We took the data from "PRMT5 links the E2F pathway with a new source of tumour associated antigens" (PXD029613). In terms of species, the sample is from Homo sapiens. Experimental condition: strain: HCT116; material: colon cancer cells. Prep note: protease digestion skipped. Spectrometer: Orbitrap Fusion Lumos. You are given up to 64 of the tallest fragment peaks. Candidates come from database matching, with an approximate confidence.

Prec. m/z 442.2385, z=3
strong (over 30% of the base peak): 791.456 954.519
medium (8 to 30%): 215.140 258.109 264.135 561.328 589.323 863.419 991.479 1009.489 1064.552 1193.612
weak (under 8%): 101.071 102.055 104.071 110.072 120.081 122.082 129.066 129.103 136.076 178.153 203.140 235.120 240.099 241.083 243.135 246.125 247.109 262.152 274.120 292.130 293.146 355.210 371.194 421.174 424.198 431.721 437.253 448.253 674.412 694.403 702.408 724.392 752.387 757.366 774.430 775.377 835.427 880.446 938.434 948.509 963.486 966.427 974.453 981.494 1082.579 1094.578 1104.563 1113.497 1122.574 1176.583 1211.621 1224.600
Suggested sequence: LEQYPTRPHIA
P(correct): 99%
Not ruled out: none in contention
Chemical formula: C60H93N17O17
Monoisotopic mass: 1323.6935 Da
Precursor mass error: +0.1 ppm
Backbone bonds with an ion: 7 of 10
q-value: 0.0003
Species: Homo sapiens
Precursor neutral mass: 1323.694 Da
Annotation: 203.14: y2 | 437.25: y4 | 694.40: y6 | 791.46: y7 | 954.52: y8 | 1082.58: y9 | 1211.62: y10 | 243.14: b2 | 371.19: b3 | 1122.57: b9 | 774.43: y7-NH3 | 1193.61: y10-H2O | 1104.56: b9-H2O | 215.14: a2 | 1094.58: a9 | 235.12: int PH | 240.10: int EQ-H2O | 258.11: int EQ | 264.14: int QY-CO | 292.13: int QY | 355.21: int PTR | 421.17: int EQY | 589.32: int PTRPH | 702.41: int PTRPHI | 101.07: immonium Q | 102.06: immonium E | 110.07: immonium H | 136.08: immonium Y